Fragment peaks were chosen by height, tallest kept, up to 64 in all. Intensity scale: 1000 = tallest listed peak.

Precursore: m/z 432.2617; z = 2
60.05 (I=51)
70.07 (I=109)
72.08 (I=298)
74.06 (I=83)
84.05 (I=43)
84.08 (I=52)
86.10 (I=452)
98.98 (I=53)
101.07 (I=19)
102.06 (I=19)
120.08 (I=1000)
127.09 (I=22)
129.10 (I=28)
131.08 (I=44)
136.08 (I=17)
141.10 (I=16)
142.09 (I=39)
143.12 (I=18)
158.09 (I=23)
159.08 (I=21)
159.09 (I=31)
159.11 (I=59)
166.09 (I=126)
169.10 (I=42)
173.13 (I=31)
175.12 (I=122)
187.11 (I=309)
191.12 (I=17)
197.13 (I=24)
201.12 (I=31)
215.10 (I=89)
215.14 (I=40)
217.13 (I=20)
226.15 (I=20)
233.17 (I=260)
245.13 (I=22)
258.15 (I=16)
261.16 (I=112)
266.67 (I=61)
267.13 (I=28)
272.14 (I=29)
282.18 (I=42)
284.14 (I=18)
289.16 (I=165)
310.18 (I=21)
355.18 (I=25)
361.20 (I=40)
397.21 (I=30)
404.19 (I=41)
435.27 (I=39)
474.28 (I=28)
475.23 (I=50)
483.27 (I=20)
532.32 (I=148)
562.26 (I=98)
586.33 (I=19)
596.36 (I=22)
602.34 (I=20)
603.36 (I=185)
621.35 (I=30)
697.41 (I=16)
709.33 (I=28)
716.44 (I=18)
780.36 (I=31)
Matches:
  FLAPFLR (prob. 0.98)
Mods: none | Intensity explained: 54% | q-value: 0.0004 | Observed mass: 862.509 Da | Residues whose order the peaks leave open: F5-L6
Fragment ions: 175.12: y1+ | 435.27: y3+ | 532.32: y4+ | 266.67: y4++ | 603.36: y5+ | 716.44: y6+ | 261.16: b2+ | 158.09: y1-NH3+ | 586.33: y5-NH3+ | 233.17: a2+ | 141.10: internal-AP-CO | 169.10: internal-AP | 217.13: internal-PF-CO | 245.13: internal-PF | 282.18: internal-LAP | 70.07: imm. P | 86.10: imm. L/I | 120.08: imm. F
Looks chimeric with: DVLSVAFSADNR (3+, m/z 431.89): 215.10: b2+ | 289.16: y2+ | 404.19: y3+ | 475.23: y4+ | 562.26: y5+ | 709.33: y6+ | 780.36: y7+

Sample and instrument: The protein sample was treated with trypsin for digestion. Fragmentation method: HCD.